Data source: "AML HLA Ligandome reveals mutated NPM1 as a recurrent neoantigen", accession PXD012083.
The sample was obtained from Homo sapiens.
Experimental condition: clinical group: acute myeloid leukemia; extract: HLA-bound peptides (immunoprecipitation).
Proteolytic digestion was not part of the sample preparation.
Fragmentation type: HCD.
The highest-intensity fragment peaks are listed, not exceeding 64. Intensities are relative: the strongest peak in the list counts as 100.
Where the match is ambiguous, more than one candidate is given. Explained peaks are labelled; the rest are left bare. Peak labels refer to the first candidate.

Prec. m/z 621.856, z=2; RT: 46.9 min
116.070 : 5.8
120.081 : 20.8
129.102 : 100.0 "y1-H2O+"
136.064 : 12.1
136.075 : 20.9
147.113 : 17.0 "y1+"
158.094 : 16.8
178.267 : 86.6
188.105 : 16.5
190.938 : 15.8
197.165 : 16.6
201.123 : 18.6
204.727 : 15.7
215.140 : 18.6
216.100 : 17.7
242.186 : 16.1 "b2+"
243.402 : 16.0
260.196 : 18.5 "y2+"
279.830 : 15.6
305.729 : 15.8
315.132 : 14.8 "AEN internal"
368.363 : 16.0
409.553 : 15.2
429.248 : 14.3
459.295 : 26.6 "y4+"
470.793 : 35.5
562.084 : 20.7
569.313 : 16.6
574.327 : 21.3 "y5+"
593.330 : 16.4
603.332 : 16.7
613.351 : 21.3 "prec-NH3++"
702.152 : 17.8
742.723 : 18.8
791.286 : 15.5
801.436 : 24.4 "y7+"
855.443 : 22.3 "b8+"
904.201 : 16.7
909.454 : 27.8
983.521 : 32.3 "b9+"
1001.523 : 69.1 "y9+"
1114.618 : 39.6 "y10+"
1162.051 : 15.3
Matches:
- KLAENIDAQLK [secure, 99%]
Modified residues: none; Explained intensity: 42%; Cleavages seen: 8 of 10; Taxon: Homo sapiens